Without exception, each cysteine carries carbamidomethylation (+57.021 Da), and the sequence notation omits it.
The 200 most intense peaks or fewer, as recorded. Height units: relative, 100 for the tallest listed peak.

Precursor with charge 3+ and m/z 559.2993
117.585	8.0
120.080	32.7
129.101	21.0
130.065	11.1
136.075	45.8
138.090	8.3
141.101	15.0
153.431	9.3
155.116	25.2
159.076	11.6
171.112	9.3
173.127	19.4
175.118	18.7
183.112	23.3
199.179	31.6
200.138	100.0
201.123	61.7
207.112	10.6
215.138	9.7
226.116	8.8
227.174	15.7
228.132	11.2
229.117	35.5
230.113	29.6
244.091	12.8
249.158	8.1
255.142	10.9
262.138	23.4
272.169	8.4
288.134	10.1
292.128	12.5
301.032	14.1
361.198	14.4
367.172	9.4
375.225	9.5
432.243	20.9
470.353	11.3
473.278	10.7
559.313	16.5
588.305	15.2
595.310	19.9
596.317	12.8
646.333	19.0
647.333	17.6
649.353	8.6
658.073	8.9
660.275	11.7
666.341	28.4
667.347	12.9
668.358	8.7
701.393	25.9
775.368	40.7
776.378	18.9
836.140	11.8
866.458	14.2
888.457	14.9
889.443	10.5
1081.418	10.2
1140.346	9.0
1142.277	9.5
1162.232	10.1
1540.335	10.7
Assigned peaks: 262.138 y2, 375.225 y3, 432.243 y4, 595.310 y5, 666.341 y6, 866.458 y8, 227.174 b2, 129.101 y1-H2O, 199.179 a2, 230.113 internal-AAS, 292.128 internal-AYG, 136.075 immonium Y, 596.317 y5 isotope, 667.347 y6 isotope
Candidate peptides:
1. IINEPTAASLAYGLDK | 90%
Formula: C75H122N18O25; Precursor error: -4.0 ppm; Bond coverage: 7 of 15; Organism: Nitrospira moscoviensis; Measured neutral mass: 1674.876 Da

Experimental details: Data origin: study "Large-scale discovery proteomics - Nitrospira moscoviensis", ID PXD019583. The analysed material came from Nitrospira moscoviensis. Experimental condition: run type: fraction series; strain: M-1; genome: NZ_CP011801.1; material: cells; medium: NOB mineral salts medium with nitrite; setting: membrane bioreactor, steady state; extract: soluble protein fraction, high pH reversed-phase fractionated; fraction: high pH fraction 5. Digestion was done with trypsin. Mass spectrometer used: Q Exactive.